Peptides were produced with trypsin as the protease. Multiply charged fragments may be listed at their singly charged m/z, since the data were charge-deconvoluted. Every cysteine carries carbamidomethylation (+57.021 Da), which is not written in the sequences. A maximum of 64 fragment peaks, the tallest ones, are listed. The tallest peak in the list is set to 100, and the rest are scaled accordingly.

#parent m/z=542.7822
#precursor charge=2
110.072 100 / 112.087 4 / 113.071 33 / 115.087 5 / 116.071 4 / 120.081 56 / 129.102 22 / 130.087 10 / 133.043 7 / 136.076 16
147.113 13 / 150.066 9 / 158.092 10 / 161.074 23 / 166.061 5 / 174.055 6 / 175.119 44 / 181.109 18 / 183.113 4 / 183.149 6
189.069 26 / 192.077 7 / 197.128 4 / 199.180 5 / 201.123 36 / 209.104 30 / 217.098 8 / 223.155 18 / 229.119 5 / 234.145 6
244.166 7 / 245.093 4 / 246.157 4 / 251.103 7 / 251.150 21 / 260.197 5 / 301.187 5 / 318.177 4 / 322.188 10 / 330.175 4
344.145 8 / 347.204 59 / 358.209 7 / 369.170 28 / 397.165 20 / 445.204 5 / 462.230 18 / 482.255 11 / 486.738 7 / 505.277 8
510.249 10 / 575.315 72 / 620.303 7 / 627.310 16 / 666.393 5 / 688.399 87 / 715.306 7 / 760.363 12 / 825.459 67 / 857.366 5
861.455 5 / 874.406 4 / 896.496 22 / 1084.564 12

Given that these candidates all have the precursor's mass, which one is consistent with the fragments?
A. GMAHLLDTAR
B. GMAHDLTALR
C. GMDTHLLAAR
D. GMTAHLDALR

A; GMAHLLDTAR. Number of matched b and y ions: 11 for A, 6 for B, 4 for C and 3 for D.

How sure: 99%
Labelled peaks: 110.07: immonium H, 112.09: immonium R-NH3, 158.09: y(1)-NH3, 161.07: a(2), 175.12: y(1), 181.11: AH-CO internal, 189.07: b(2), 201.12: LD-CO internal, 209.10: AH internal, 223.16: HL-CO internal, 229.12: LD internal, 246.16: y(2), 251.15: HL internal, 322.19: AHL internal, 330.18: y(3)-NH3, 347.20: y(3), 369.17: a(4), 397.17: b(4), 445.20: y(4)-NH3, 462.23: y(4), 482.26: a(5), 510.25: b(5), 575.32: y(5), 688.40: y(6), 825.46: y(7), 896.50: y(8), 1084.56: parent